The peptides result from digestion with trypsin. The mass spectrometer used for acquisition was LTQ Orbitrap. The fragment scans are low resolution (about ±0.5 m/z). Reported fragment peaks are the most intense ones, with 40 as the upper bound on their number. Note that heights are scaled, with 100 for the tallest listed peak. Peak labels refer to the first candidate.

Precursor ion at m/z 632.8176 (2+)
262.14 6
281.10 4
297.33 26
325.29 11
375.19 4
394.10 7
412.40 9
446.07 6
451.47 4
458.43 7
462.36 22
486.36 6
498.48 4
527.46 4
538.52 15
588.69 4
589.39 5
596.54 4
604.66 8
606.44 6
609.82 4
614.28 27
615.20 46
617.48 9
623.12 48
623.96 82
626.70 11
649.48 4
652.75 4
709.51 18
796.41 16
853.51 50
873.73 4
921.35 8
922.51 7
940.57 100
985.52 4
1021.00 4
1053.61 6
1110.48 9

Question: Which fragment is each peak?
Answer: 262.14: y2+ +SR, 375.19: y3+ +L, 538.52: y4+ +Y, 709.51: y6+ +GN, 796.41: y7+ +S, 853.51: y8+ +G, 940.57: y9+ +S, 1053.61: y10+ +L, 527.46: y10++, 1110.48: y11+ +G, 604.66: y12++ +P, 325.29: b4+, 412.40: b5+ +S, 394.10: b5-H2O+, 451.47: b6-H2O+, 985.52: b11-H2O+, 297.33: a4+, 623.96: prec-H2O++

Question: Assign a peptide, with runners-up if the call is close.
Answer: GPGLSGSGNYLSR
Certainty: 99%

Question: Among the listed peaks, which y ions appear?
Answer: y2, y3, y4, y6, y7, y8, y9, y10, y11 and y12.

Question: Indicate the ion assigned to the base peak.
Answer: The peak at m/z 940.57 comes from y9+, that is, the last 9 residues (SGSGNYLSR), charge 1+.